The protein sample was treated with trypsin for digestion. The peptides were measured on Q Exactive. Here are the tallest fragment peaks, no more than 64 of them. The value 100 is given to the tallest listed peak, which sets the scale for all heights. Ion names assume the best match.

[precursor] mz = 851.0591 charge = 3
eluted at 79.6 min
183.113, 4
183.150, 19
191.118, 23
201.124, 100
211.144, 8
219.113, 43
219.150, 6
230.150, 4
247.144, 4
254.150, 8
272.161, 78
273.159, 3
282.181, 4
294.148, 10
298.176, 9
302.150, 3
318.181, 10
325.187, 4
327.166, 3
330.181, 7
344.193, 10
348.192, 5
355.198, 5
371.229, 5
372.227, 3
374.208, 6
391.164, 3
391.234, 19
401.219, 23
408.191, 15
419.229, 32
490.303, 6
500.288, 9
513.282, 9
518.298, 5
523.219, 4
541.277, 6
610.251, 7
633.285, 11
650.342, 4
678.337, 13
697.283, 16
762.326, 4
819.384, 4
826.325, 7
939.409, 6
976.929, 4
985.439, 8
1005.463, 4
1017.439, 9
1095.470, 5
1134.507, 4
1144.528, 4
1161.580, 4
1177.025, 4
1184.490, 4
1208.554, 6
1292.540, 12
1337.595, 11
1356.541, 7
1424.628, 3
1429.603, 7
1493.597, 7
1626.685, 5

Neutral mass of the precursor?
Computed: 2550.155 Da. Method: (m/z − 1.00728) × 3.

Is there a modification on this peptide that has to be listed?
Affirmative: oxidation on M22.

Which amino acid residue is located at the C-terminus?
It is lysine (K).

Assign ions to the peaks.
294.148 is y2 +M[Oxidation]K, 408.191 is y3 +N, 523.219 is y4 +D, 610.251 is y5 +S, 697.283 is y6 +S, 826.325 is y7 +E, 939.409 is y8 +L, 1184.490 is y10 +NM, 1356.541 is y12 +GD, 1493.597 is y13 +H, 1017.439 is y18^2+, 201.124 is b2 +TV, 272.161 is b3 +A, 419.229 is b4 +F, 518.298 is b5 +V, 230.150 is y2-CH4SO, 344.193 is y3-CH4SO, 391.164 is y3-NH3, 633.285 is y6-CH4SO, 762.326 is y7-CH4SO, 1292.540 is y12-CH4SO, 1429.603 is y13-CH4SO, 985.439 is y18-CH4SO^2+, 183.113 is b2-H2O, 254.150 is b3-H2O, 401.219 is b4-H2O, 500.288 is b5-H2O, 391.234 is a4, 490.303 is a5, 183.150 is int PI-CO, 191.118 is int AF-CO, 211.144 is int PI, 219.113 is int AF, 219.150 is int FV-CO, 247.144 is int FV, 298.176 is int PIS, 318.181 is int VAF, 355.198 is int PISG, 541.277 is int PISGW, 678.337 is int PISGWH

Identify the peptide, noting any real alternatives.
- TVAFVPISGWHGDNMLESSDNM[Oxidation]K [99%]

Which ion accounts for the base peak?
m/z 201.124 = b2; the first 2 residues (TV), charge 1+.

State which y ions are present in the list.
y2, y3, y4, y5, y6, y7, y8, y10, y12, y13 and y18.

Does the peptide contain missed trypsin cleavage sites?
None present.